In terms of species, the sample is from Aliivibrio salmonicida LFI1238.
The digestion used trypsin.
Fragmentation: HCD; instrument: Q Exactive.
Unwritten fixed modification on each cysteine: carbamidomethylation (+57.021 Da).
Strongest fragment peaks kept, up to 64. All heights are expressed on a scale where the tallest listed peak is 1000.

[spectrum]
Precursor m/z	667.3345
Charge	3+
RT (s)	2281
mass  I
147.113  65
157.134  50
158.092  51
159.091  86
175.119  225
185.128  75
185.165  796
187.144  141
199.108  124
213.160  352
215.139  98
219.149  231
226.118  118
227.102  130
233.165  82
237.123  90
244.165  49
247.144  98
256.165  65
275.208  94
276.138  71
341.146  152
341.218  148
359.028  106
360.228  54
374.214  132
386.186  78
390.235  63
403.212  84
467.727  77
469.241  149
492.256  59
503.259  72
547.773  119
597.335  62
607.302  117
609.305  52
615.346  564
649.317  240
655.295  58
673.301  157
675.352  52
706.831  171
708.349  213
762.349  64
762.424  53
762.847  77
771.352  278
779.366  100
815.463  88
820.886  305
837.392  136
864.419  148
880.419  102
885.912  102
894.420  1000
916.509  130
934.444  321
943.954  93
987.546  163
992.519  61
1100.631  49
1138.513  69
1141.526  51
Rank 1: LVFVEDRNFTEFEQAR (99%)
Modifications: none; Molecular formula: C90H134N24O28; Precursor mass error: +0.9 ppm; Matched intensity: 47%; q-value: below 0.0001; Source protein: Exported protein (VSAL_I0854, B6EHW2); Protein's organism: Aliivibrio salmonicida; Order not shown by the fragments: N8-F9, E11-F12, Q14-A15
Annotated peaks:
m/z 158.092: y1-NH3
m/z 175.119: y1
m/z 185.165: a2
m/z 213.160: b2
m/z 219.149: int(VF-CO)
m/z 247.144: int(VF)
m/z 360.228: b3
m/z 374.214: y3
m/z 503.259: y4
m/z 649.317: y10++
m/z 706.831: y11++
m/z 771.352: y12++
m/z 779.366: y6
m/z 820.886: y13++
m/z 880.419: y7
m/z 885.912: y14-NH3++
m/z 894.420: y14++
m/z 943.954: y15++
m/z 1141.526: y9